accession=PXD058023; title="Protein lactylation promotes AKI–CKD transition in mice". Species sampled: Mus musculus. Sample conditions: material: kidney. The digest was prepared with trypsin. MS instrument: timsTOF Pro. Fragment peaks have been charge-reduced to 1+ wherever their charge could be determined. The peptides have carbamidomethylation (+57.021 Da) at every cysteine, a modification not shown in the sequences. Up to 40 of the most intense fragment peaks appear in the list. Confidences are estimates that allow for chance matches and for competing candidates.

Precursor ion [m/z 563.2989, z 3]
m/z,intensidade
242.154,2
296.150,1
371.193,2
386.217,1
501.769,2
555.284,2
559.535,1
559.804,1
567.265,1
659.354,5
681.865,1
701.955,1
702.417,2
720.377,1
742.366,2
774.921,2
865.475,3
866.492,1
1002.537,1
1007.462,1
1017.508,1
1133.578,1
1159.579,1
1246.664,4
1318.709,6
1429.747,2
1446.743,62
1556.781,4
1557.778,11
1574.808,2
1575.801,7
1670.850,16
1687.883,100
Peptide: LQEALMHYK[hydroxyisobutyryl]EAIR
Confidence: 85%
Alternative assignments: nothing close
Monoisotopic mass: 1686.8763 Da
Precursor error: -0.9 ppm
Share of listed intensity explained: 80%
Bonds covered: 8 of 12
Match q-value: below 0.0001
Protein match: UDP-N-acetylglucosamine--peptide N-acetylglucosaminyltransferase 110 kDa subunit (Ogt, Q8CGY8)
Protein positions: 377-389
Protein's organism: Mus musculus
Explained peaks: 242.15: b2; 371.19: b3; 501.77: y7^2+; 659.35: y10^2+; 702.42: y5; 865.48: y6; 1002.54: y7; 1133.58: y8; 1246.66: y9; 1446.74: y11; 1556.78: y12-18; 1557.78: y12-17; 1574.81: y12; 1687.88: precursor